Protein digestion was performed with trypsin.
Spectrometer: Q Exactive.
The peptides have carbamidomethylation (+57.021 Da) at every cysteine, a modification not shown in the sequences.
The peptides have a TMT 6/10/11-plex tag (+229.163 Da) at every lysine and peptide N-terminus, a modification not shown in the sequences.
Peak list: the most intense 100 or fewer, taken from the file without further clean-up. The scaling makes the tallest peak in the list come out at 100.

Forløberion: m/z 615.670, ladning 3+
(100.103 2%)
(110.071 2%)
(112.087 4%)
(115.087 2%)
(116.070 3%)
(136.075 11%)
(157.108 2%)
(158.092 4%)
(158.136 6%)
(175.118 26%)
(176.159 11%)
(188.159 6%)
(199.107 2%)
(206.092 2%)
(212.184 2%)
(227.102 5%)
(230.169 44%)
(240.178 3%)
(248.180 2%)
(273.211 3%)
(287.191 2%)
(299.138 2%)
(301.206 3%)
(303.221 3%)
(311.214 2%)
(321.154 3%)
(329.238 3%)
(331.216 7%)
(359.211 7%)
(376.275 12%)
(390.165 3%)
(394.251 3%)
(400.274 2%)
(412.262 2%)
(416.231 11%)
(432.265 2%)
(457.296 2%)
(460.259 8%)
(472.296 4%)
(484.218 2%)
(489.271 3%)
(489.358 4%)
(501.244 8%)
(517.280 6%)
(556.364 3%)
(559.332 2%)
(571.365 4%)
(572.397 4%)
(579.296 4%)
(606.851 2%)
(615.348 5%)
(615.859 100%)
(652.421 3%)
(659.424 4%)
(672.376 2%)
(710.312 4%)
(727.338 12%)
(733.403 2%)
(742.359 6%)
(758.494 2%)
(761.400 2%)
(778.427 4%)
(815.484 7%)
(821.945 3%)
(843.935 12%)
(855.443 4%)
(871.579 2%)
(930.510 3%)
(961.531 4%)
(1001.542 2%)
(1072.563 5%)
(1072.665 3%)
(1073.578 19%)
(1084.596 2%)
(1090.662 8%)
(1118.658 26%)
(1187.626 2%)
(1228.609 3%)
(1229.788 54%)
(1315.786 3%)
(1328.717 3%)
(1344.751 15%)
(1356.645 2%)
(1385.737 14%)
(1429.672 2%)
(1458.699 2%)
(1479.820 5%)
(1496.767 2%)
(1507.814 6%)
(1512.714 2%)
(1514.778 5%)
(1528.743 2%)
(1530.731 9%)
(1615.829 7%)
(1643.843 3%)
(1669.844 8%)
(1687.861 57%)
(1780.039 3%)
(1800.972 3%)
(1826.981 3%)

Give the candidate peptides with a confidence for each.
TEGPFKPEYYR
Confidence: near certain, 99%

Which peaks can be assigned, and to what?
imm(R-NH3) 112.087, imm(Y) 136.075, y1-H2O 157.108, y1-NH3 158.092, y1 175.118, cleaved tag 230.169, a1 303.221, y2-NH3 321.154, b1 331.216, internal PEY 390.165, a2 432.265, b2 460.259, y3-NH3 484.218, y3 501.244, b3 517.280, y5-NH3 710.312, y5 727.338, a5 733.403, b5 761.400, y6 1084.596, a6 1090.662, b6 1118.658, y8 1328.717, b8 1344.751, y9 1385.737, a9 1479.820, y10-H2O 1496.767, b9 1507.814, y10 1514.778

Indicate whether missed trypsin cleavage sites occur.
Zero missed sites.